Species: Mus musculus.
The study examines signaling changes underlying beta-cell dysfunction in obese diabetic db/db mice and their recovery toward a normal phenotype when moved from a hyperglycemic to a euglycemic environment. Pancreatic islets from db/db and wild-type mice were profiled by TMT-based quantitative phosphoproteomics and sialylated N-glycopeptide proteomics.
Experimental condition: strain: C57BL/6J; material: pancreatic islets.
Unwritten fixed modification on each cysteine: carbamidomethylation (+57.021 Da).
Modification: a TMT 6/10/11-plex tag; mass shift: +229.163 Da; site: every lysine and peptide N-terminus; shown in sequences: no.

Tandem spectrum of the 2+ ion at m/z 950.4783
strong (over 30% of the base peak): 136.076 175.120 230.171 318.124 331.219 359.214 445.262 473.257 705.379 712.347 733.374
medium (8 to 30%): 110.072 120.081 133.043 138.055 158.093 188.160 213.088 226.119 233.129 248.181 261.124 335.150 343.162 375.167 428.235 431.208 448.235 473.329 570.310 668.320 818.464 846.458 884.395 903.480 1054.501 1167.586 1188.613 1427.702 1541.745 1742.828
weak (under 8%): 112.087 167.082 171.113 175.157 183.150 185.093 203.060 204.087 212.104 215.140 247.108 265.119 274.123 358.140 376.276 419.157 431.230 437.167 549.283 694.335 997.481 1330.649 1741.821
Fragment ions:
  175.120 y1 +R
  335.150 y2 +C
  448.235 y3 +L
  549.283 y4 +T
  712.347 y5 +Y
  884.395 y7 +GN[Deamidated]
  997.481 y8 +L
  1054.501 y9 +G
  1167.586 y10 +I
  1330.649 y11 +Y
  1427.702 y12 +P
  1541.745 y13 +N
  359.214 b1 +E
  473.257 b2 +N
  570.310 b3 +P
  733.374 b4 +Y
  846.458 b5 +I
  903.480 b6 +G
  1188.613 b9 +LGN[Deamidated]
  158.093 y1-NH3
  318.124 y2-NH3
  431.208 y3-NH3
  694.335 y5-H2O
  331.219 a1
  445.262 a2
  705.379 a4
  818.464 a5
  171.113 IG internal
  212.104 NP internal
  215.140 TL internal
  233.129 PY-CO internal
  247.108 YT-H2O internal
  261.124 PY internal
  265.119 YT internal
  274.123 LC internal
  343.162 GLGN[Deamidated] internal
  375.167 NPY internal
  431.230 PYIG internal
  437.167 GN[Deamidated]YT internal
  112.087 immonium R-NH3
  133.043 immonium C(cam)
  136.076 immonium Y
  230.171 tag ion
Proposed sequence: ENPYIGLGN[Deamidated]YTLCR
Assignment confidence: 99%
Modifications: deamidation on N9; Formula: C81[13C]4H131N20[15N]O26S; Calculated monoisotopic mass: 1898.9399 Da; Intensity explained: 84%; Bond coverage: 12 of 13; Organism: Mus musculus; Precursor neutral mass: 1898.942 Da